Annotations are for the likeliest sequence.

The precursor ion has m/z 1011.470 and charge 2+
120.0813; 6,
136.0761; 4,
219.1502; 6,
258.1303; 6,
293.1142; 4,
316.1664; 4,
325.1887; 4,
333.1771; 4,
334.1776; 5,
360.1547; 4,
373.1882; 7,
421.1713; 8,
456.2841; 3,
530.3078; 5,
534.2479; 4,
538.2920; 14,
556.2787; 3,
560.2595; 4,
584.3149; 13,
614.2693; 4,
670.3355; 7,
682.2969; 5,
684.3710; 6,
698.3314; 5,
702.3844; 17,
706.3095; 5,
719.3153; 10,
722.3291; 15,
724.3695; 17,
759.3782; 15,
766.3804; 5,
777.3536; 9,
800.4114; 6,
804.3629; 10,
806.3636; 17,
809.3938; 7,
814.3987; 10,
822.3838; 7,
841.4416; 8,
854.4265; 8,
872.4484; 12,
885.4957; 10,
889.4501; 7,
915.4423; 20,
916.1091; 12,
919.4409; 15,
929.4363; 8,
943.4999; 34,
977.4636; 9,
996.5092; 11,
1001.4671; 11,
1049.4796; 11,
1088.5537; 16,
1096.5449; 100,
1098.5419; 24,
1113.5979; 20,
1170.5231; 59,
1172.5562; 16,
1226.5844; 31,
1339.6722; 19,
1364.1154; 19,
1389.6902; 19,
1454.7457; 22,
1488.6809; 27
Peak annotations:
y8	1096.5449
y11	1488.6809
y5	724.3695
internal-PFQWY	722.3291
y4	538.2920
b3	421.1713
internal-PFQ	373.1882
F immonium	120.0813
Y immonium	136.0761
b2	293.1142
b4	534.2479
Rank 1: YEQLTC[Carbamidomethyl]MPFQWYVEK
P(correct): 90%
Modifications: carbamidomethylation on C6 | Chemical formula: C94H132N20O26S2 | Intensity explained: 25% | Cleavages seen: 6 of 14 | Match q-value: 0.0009 | Precursor neutral mass: 2020.925 Da | Order not shown by the fragments: Y1-E2, T5-M7, P8-Q10, Y12-K15

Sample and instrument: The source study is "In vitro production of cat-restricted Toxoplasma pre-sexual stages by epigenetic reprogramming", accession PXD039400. The study covers Homo sapiens and Toxoplasma gondii RH. Sample conditions: strain: RH AP2XII-1 mAID / AP2XI-2 mAID; material: infected human foreskin fibroblast cells; genotype: AP2XII-1 and AP2XI-2 conditional double knockdown (auxin-inducible degron); treatment: indole-3-acetic acid (AP2 depletion); time: 48 h; medium: DMEM with 10% fetal bovine serum. Proteolysis: trypsin. MS instrument: Q Exactive HF.